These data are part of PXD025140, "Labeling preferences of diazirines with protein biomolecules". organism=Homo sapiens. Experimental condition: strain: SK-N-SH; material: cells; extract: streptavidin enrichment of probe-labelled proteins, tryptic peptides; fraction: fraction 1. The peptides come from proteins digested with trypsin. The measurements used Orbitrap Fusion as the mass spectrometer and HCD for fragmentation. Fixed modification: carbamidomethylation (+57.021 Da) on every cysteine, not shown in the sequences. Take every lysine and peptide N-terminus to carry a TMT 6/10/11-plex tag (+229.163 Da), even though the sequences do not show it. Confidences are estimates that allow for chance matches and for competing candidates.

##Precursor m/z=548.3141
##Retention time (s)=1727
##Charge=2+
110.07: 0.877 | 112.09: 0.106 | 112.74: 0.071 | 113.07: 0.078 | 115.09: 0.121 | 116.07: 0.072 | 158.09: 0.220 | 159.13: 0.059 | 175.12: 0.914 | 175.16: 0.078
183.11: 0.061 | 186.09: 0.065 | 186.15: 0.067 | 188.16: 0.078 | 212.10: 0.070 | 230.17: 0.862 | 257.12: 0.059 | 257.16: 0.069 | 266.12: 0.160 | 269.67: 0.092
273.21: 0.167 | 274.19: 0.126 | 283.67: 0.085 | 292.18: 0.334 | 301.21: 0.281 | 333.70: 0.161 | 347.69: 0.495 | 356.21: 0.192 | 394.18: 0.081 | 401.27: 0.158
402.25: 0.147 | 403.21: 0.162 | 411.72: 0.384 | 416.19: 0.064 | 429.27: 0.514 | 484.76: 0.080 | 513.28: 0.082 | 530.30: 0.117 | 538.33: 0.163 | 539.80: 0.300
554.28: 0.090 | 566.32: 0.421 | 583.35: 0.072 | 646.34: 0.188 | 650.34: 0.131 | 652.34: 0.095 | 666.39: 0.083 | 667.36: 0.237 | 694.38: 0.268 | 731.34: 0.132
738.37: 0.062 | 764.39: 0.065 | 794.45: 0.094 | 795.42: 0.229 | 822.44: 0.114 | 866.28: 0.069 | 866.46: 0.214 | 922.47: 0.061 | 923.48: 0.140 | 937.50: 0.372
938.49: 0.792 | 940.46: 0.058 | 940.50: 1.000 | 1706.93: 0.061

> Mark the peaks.
ion	m/z
y1 +R	175.12
y2 +V	274.19
y3 +Q	402.25
y4 +Q	530.30
y5 +H	667.36
y6 +Q	795.42
b1 +A	301.21
b2 +Q	429.27
b3 +H	566.32
b4 +Q	694.38
b4^2+	347.69
b5 +Q	822.44
b5^2+	411.72
y1-17	158.09
y2-17	257.16
y4-17	513.28
y5-17	650.34
b5-17^2+	403.21
a1	273.21
a2	401.27
a3	538.33
a4	666.39
a5	794.45
p-17^2+	539.80
int(QQ)	257.12
int(QH)	266.12
int(QHQ)	394.18
immonium H	110.07
immonium R-17	112.09
intact tag	230.17

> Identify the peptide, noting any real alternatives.
AQHQQVR, firm

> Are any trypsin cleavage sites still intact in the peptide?
It has none.

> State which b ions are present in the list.
b1, b2, b3, b4 and b5.